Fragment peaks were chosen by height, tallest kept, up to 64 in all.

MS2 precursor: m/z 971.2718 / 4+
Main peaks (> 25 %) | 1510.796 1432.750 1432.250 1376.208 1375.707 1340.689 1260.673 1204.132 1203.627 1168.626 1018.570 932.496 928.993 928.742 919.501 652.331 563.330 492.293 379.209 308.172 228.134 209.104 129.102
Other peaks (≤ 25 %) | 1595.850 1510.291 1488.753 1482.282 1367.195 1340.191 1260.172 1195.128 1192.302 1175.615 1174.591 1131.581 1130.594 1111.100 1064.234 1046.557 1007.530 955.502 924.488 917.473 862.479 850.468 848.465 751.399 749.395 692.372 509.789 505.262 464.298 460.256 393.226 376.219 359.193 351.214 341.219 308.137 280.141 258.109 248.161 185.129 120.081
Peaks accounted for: imm(F) (120.081); y1-H2O (129.102); internal-AL (185.129); internal-AH (209.104); internal-GLG (228.134); y2 (248.161); internal-EQ (258.109); internal-AHA (280.141); b3 (308.172); internal-GVIA (341.219); a4 (351.214); y3-NH3 (359.193); y3 (376.219); b4 (379.209); internal-AHAL (393.226); b10++ (460.256); a5 (464.298); b5 (492.293); y4 (505.262); b11++ (509.789); b6 (563.330); y5 (652.331); b7 (692.372); b8 (749.395); y6 (751.399); y7 (850.468); b9 (862.479); y24+++ (917.473); b10 (919.501); y16++ (932.496); b11 (1018.570); y18++ (1046.557); y31+++ (1130.594); y21++ (1203.627); y21++ isotope (1204.132); y22++ (1260.172); y22++ isotope (1260.673); y23++ (1340.191); y23++ isotope (1340.689); y24-NH3++ (1367.195); y24++ (1375.707); y24++ isotope (1376.208); y25++ (1432.250); y25++ isotope (1432.750); y27++ (1510.291); y27++ isotope (1510.796)
Match: VAHALAEGLGVIAC(+57.02)IGEKLDEREAGITEKVVFEQTK as its M+1 isotope
Confidence in the match: 0.90
Formula: C170H282N46O55S | Taxon: Homo sapiens | Measured neutral mass: 3881.058 Da (M+1 peak)

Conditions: The sample was taken from Homo sapiens. Sample details: clinical group: histologically normal; time: adult; material: natural killer cells; extract: basic reversed-phase peptide fractionation; method: basic reversed-phase fractionation, LTQ Orbitrap Elite; fraction: 13. The proteins underwent trypsin digestion. For these spectra the fragmentation method was HCD.